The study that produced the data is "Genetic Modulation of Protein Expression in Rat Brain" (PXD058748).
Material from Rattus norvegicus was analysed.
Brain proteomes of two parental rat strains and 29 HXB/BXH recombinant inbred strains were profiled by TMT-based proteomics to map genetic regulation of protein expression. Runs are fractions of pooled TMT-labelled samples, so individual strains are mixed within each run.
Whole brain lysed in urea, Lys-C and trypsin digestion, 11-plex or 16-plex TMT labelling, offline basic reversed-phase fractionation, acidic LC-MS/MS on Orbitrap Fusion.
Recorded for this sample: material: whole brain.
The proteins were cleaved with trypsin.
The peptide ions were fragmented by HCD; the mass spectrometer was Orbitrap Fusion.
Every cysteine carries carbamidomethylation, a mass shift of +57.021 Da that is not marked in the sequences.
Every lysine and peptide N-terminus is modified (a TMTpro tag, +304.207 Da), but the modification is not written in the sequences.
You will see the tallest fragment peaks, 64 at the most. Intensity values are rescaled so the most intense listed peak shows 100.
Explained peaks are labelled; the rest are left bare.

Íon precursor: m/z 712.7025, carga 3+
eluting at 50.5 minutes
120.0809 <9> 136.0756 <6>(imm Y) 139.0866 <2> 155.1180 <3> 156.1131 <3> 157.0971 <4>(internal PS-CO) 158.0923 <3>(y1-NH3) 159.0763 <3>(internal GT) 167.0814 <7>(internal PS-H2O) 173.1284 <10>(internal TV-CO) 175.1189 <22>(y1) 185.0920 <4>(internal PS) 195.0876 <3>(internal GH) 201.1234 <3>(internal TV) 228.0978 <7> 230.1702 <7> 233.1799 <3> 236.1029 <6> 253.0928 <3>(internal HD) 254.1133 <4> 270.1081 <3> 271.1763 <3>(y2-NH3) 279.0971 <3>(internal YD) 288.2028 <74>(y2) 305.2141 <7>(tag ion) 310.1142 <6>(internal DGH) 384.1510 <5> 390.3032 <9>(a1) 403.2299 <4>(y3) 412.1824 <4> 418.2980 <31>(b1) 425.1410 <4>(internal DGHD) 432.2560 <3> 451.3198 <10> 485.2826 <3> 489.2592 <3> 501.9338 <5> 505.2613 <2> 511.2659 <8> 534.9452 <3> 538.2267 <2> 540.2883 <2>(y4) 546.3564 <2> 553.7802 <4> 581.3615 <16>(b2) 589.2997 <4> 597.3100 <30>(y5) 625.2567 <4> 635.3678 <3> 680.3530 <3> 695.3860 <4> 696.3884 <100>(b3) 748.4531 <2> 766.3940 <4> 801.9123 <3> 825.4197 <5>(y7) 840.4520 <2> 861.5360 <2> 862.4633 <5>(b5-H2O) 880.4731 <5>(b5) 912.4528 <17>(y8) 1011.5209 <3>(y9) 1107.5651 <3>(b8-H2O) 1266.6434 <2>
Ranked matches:
1) LYDPSSGTVSLDGHDIR | 99%
Explained intensity: 75%
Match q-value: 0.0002
Source protein: ATP-binding cassette sub-family B member 10, mitochondrial (Abcb10, Q5FVL8)
Protein's organism: Rattus norvegicus
Residues whose order the peaks leave open: P4-S5, S6-T8, L11-D12